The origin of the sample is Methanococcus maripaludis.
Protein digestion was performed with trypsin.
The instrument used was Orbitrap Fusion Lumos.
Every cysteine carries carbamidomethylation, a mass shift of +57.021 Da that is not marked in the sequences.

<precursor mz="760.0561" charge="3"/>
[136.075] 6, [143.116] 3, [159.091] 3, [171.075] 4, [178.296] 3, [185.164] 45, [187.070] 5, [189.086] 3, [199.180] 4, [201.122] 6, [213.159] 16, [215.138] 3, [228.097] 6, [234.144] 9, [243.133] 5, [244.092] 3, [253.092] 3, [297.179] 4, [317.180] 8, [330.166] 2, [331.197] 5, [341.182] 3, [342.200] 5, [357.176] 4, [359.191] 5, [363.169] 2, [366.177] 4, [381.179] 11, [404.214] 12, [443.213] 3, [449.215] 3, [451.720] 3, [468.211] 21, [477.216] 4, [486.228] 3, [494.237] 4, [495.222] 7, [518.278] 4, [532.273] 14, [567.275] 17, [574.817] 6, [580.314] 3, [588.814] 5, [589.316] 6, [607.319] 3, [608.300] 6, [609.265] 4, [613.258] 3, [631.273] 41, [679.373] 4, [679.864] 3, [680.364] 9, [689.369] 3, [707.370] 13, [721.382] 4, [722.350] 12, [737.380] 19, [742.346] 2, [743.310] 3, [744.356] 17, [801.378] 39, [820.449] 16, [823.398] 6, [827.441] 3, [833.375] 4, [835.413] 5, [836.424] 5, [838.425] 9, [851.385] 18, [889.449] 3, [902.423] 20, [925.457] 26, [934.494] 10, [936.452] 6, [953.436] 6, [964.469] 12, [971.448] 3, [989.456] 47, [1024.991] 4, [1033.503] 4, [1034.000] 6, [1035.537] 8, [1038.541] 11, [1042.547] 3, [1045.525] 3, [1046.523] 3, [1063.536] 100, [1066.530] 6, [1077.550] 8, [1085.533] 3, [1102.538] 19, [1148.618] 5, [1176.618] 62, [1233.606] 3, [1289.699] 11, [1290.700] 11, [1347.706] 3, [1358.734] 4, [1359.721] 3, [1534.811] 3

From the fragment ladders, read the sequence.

A neutral mass of 2277.146 Da follows from the precursor at m/z 760.0561 with charge 3+.

The y ions, taken from the C-terminus, build up from water plus a proton (19.018):
y2 234.144: +215.126 = maybe K + S; order not shown
y3 381.179: +147.035 = M(+15.99)
y4 468.211: +87.032 = S
y5 631.273: +163.062 = Y
y6 744.356: +113.083 = L/I
y7 801.378: +57.022 = G
y8 902.423: +101.045 = T
y9 989.456: +87.033 = S
y10 1102.538: +113.082 = L/I
From the last y ion to the intact peptide (MH+): 1175.62 = a gap of unknown composition

b fragments, read from the N-terminus, starting with one proton (1.007):
b2 213.159: +212.152 = maybe L/I + V; order not shown
b3 342.200: +129.041 = E
b 707.370: +365.170 = a gap of unknown composition
b 820.449: +113.079 = L/I
b 934.494: +114.045 = N
b 1063.536: +129.042 = E
b 1176.618: +113.082 = L/I
b 1289.699: +113.081 = L/I
b 1534.811: +245.112 = a gap of unknown composition

Reading, N- to C-terminus: <gap 212.152>E<gap 365.170>LNELLSTGLYSM(ox)<gap 215.126> (unresolved stretches are given as masses). Read L as L or I.

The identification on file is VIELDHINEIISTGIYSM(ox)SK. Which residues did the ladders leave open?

212.152 Da is VI, whose residues add up to 212.152.
365.170 Da is LDH, whose residues add up to 365.170.
215.126 Da is SK, whose residues add up to 215.127.
Calculated mass 2277.156 Da; observed 2277.146 Da.

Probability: 0.99
Labelled peaks: b(9) at 1063.536, b(10) at 1176.618, y(9) at 989.456, a(2) at 185.164, y(5) at 631.273, y(7) at 801.378, y(9)-CH4SO at 925.457, y(4) at 468.211, y(8) at 902.423, y(10) at 1102.538, y(7)-CH4SO at 737.380, y(5)-CH4SO at 567.275, y(6) at 744.356, b(2) at 213.159, b(7) at 820.449, b(9)++ at 532.273, b(6) at 707.370, y(4)-CH4SO at 404.214, b(11) isotope at 1290.700, y(3) at 381.179, b(11) at 1289.699, y(10)-CH4SO at 1038.541, b(8) at 934.494, b(12)-NH3++ at 680.364, y(2) at 234.144, y(8)-CH4SO at 838.425, y(3)-CH4SO at 317.180, a(9) at 1035.537, b(10)++ isotope at 589.316, IS internal at 201.122, y(18)++ isotope at 1034.000, b(19)++ at 1066.530, imm(Y) at 136.075, a(10) at 1148.618, b(3) at 342.200, b(10)++ at 588.814, IE internal at 243.133, ISTG internal at 359.191, HINE internal at 494.237, LDH internal at 366.177, b(12)-H2O at 1358.734, ST-H2O internal at 171.075, a(6) at 679.373, INE internal at 357.176, y(18)++ at 1033.503, y(18)-NH3++ at 1024.991, b(12)-NH3 at 1359.721, DH internal at 253.092, b(9)-H2O isotope at 1046.523, b(12)-H2O++ at 679.864, b(9)-H2O at 1045.525, IE-CO internal at 215.138, y(5)-H2O at 613.258, ST internal at 189.086, y(9)-H2O++ at 486.228, y(8)++ at 451.720, y(9)-H2O at 971.448, b(14) at 1534.811, NE internal at 244.092, y(3)-H2O at 363.169